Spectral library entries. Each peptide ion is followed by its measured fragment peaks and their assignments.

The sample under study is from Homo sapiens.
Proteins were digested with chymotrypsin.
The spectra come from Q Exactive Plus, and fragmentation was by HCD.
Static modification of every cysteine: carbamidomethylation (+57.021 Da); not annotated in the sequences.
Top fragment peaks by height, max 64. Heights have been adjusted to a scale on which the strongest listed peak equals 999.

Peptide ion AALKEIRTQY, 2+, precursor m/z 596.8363
101.071 37 Imm-Q
102.055 33 Imm-E
104.168 28
110.071 222
115.087 145 a2+
120.081 35
127.086 25
129.102 999
136.075 113 Imm-Y
143.081 146 b2+
147.076 22
156.077 59
157.133 36
166.061 45
173.128 35
182.081 79 y1+
187.107 44
210.025 42
211.144 57
230.114 28 TQ internal
234.123 21
240.133 22
242.186 131 LK internal
251.150 64
256.165 57 b3+
292.128 25 y2-H2O+
319.140 25
379.211 30
450.785 22
460.745 99 y7-NH3++
469.257 293 y7++
488.279 37
492.300 30
495.290 31 b5-H2O+
506.301 51 b9++
513.303 61 b5+
515.308 116
517.295 32
525.800 194 y8++
561.320 83 y9++
567.287 95 y4+
568.391 39
574.324 41
579.308 39
582.310 28
587.833 57 prec-H2O++
588.329 77 prec-NH3++
591.303 26
630.329 40
646.343 29
680.371 354 y5+
694.869 29
699.370 22
756.433 22
760.863 40
791.405 32 y6-H2O+
792.926 53
809.413 734 y6+
924.455 22
937.507 419 y7+
941.478 21
1015.557 24
1016.575 22
1050.593 118 y8+
Estimated confidence: 99%